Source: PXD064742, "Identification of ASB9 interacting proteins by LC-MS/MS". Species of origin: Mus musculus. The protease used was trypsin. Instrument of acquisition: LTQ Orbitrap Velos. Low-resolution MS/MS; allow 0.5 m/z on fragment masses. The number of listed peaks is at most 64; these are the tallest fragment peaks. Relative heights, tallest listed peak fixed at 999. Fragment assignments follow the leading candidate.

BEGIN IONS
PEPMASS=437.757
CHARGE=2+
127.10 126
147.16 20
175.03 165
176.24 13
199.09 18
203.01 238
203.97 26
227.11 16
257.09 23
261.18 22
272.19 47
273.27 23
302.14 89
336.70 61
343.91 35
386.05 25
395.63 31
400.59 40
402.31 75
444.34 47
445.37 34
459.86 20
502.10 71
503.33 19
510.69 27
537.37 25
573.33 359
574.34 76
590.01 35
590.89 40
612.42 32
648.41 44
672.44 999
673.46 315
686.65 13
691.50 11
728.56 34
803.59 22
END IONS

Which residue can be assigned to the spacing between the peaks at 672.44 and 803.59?
A residue mass of 131.04, that of methionine (M), matches the observed gap of 131.15.

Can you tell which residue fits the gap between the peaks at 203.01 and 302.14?
A difference of 99.13 is observed; it matches valine (V), residue mass 99.07.

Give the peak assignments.
147.16 → y1
573.33 → y5
672.44 → y6
336.70 → y6++
803.59 → y7
402.31 → y7++
203.01 → b2
302.14 → b3
728.56 → b7
175.03 → a2
574.34 → y5 iso1
673.46 → y6 iso1

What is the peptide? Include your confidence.
- AMVAEIIK, probability 0.98

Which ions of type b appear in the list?
b2, b3 and b7.

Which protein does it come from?
L-lactate dehydrogenase (Ldhal6b, Q8BVP2), residues 169 to 176.

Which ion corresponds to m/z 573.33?
m/z 573.33, ion y5, the last 5 residues (AEIIK), charge 1+.